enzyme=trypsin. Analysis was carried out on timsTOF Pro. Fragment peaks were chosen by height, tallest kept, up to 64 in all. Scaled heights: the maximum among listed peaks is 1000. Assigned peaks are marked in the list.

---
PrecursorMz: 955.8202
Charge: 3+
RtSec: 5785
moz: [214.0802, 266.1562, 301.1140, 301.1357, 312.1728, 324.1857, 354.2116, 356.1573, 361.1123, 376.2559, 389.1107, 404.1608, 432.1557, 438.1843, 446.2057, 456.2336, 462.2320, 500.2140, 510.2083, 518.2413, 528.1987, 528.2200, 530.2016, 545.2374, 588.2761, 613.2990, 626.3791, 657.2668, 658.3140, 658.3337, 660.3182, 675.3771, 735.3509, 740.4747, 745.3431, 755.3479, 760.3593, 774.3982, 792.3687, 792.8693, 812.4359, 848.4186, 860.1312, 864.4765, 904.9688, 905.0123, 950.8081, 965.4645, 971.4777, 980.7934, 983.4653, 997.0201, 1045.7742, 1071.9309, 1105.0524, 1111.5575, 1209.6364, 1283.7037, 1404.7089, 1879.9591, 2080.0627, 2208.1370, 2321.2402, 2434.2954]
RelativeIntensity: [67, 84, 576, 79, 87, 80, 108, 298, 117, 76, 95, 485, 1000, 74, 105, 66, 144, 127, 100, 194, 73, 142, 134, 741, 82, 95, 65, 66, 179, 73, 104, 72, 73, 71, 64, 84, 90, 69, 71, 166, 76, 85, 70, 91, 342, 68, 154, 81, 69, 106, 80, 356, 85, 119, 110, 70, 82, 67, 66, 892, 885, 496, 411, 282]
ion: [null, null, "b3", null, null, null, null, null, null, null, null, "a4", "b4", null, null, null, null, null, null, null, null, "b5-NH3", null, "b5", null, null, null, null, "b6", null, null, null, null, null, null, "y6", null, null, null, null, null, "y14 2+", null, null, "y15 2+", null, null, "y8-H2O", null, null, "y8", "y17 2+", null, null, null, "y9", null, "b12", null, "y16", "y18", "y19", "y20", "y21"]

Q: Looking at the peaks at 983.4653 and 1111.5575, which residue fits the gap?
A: The distance between the peaks is 128.0922, which fits the residue mass of lysine (K), 128.0950.

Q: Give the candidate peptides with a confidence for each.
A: ADNMIIQSIALLDQLDKDINTFSMR
Confidence: 99%

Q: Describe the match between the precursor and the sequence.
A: By calculation the m/z is 955.8210, which means an error of -0.9 ppm.